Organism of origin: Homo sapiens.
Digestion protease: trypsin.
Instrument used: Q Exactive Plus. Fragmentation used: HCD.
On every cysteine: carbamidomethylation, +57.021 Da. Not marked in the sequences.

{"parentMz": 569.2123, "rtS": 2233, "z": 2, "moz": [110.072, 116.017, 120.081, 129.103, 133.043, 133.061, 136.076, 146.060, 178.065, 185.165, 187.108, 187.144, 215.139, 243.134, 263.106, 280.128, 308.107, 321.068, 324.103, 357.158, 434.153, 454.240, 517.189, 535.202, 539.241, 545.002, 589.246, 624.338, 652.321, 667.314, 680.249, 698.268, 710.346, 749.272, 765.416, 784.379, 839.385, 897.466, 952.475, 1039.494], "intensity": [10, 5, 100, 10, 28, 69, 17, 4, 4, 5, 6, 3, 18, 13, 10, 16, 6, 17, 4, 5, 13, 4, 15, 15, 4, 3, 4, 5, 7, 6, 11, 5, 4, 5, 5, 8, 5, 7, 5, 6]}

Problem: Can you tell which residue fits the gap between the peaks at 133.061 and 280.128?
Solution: Difference 147.067, in line with phenylalanine (F) (residue mass 147.068).

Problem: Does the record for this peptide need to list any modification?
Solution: Modifications to report: none.

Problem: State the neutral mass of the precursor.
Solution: 1136.410 Da, where the mass equals 2 times (m/z − 1.00728).

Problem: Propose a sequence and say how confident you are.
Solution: CCLTYCFN - 99%

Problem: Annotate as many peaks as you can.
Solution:
120.08  F immonium
133.04  a1
133.06  y1
136.08  Y immonium
187.14  LT-CO internal
215.14  LT internal
263.11  y2-NH3
280.13  y2
308.11  CF internal
321.07  b2
324.10  YC internal
434.15  b3
517.19  b4-H2O
535.20  b4
680.25  b5-H2O
698.27  b5

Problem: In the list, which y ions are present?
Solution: y1 and y2.

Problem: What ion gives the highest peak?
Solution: Ion F immonium is the peak at m/z 120.081: the immonium ion of phenylalanine.

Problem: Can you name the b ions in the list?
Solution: b2, b3, b4 and b5.